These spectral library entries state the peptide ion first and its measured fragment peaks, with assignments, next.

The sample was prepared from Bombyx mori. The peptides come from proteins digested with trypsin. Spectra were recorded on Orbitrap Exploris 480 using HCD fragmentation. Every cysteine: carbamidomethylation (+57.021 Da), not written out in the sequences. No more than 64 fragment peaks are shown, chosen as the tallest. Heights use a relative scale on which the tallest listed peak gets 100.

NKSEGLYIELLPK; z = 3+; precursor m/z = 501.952
158.0924 7
159.0925 6
169.0974 40
169.1343 6
175.1191 28
197.1286 7
199.1811 5
201.1234 10
210.0511 8
215.1387 8
217.1337 39
226.1562 10 y2-H2O
233.1652 13
243.1337 19
244.1659 71 y2
245.1289 35
249.1598 11
251.1509 4
260.1981 4
274.1042 4 internal SEG
274.1885 4
277.1541 5
283.1179 3
301.1315 3
305.1615 3
316.1667 18
322.1881 20
324.1810 6
326.1720 4
329.1249 75
356.2196 13 internal IEL
357.1208 18
357.2497 5 y3
358.2112 8
371.2029 5
387.1891 5 internal SEGL
388.2317 12
406.1994 9 internal YIE
443.7203 3
451.2300 5
466.2632 16
470.3361 7 y4
516.2414 11 b5
519.2816 6 internal LYIE
524.2085 4
525.2686 5
550.3014 10
557.2872 4
568.3260 4
574.3102 87 b10^2
581.3654 4 y5-H2O
599.3785 21 y5
612.3036 3 b6-NH3
629.3290 22 b6
634.2814 5
647.3523 63
687.3949 88
712.4635 16 y6
773.3794 4
792.3906 11 b7
794.4157 5
834.4631 100
875.5231 4 y7
931.5177 9
Confidence in the match: 99%

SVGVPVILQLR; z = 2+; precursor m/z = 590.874
129.1024 19 internal VG-CO
136.0755 2
147.1130 2
157.0974 1 internal VG
159.1130 30 a2
169.1338 9 internal VP-CO
175.1193 5 y1
187.1080 28 b2
197.1285 8 internal VP
203.0819 8
226.1194 1 b3-H2O
228.2894 1
233.1653 1
241.1548 1
242.1503 1 internal LQ
244.1295 55 b3
251.1509 1
255.0768 6
266.1619 4
271.1767 1 y2-NH3
284.1717 9
287.1036 4
288.2023 1 y2
297.0876 2
297.1921 1
298.1776 1
310.2130 5 internal PVI
315.0981 56
315.2022 20 a4
343.1974 5 b4
357.2144 2
397.2575 3
399.2366 1 y3-NH3
416.2619 2 y3
419.7803 5 y7^2
423.2973 2 internal PVIL
442.3041 1
470.2998 2
510.3400 2
512.3194 1 y4-NH3
529.3467 5 y4
551.3579 2 internal PVILQ
583.3828 1
642.4308 13 y5
664.4347 1
666.4310 2
692.4454 2
720.4479 2
738.4580 1
741.4982 5 y6
753.4673 3
821.5255 3 y7-NH3
838.5519 100 y7
866.5469 17
922.5099 1
994.6410 13 y9
Confidence in the match: 99%

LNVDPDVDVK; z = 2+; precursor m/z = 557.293
120.0810 7
129.1025 11 y1-H2O
130.0865 6 y1-NH3
131.1181 2
136.0760 5
141.1026 6
147.1131 16 y1
155.1184 3
157.1336 2
162.0916 2
169.0975 5
175.1193 2
183.1131 29
185.0924 2 internal DP-CO
185.1650 3
186.1241 14 internal NV-CO
187.1080 4 internal VD-CO
194.0815 2
200.1398 13 a2
211.1081 25 b2-NH3
213.0872 15 internal DP
214.1186 7 internal NV
215.1022 5 internal VD
228.1347 77 b2
246.1816 27 y2
282.1816 27
284.1619 3
308.1977 3
310.1765 4 b3-NH3
312.1566 8 internal VDP
327.2041 4 b3
328.1146 8 internal DPD
329.1482 5 internal NVD
330.1275 2 internal DVD
336.6824 4 y6^2
353.2205 3
361.2089 16 y3
383.2332 3
399.1895 2
409.1722 3
425.2040 3 b4-NH3
427.1831 50 internal VDPD
429.2043 2
442.2247 2
460.2774 17 y4
498.2570 9
526.2515 15 internal PDVDV
539.2694 2
540.2527 3
542.2098 13
575.3046 6 y5
641.2775 9
654.3491 4 y6-H2O
672.3577 100 y6
704.3985 3
740.3485 3
756.3959 2
787.3848 28 y7
851.3867 2 b8-NH3
886.4538 19 y8
896.4396 2
903.4623 5
983.4725 2 y9-NH3
1000.4969 10 y9
Confidence in the match: 99%

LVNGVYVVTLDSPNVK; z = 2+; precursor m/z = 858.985
155.1184 11
169.0974 11
169.1336 19
172.0719 22
175.1198 22
183.1133 16
185.1653 48 a2
186.1237 18
197.1291 22
199.1815 12
200.1398 89
201.1235 100
213.1602 30 b2
226.1186 19
228.1350 39
229.1173 29
243.1440 14
244.1301 12
246.1809 15 y2
261.1564 37
271.1406 54 internal VNG
286.1408 16
287.0979 11
299.1364 11 internal SPN
311.1750 12 internal PNV
325.1886 13
333.2149 16
356.1463 12
360.2242 34 y3
370.2065 11 internal VNGV
384.2255 42 b4
455.3002 15
457.2784 50 y4
516.3234 28
544.3112 49 y5
613.2926 15
615.3791 11
629.3298 12 b6-NH3
659.3391 23 y6
702.4204 17
715.3507 14
723.3734 12
772.4250 19 y7
789.4506 42
801.4501 18
836.3777 12
841.4123 11
873.4722 54 y8
874.4631 15
888.4716 24
952.5156 31
959.4968 14
972.5369 57 y9
1035.5425 17
1071.6096 36 y10
1159.5564 15
1172.6111 12
1194.6049 11
1234.6707 84 y11
1247.6490 11
1281.6487 14
1390.7535 12 y13
1420.6832 18
1504.8267 13
Confidence in the match: 99%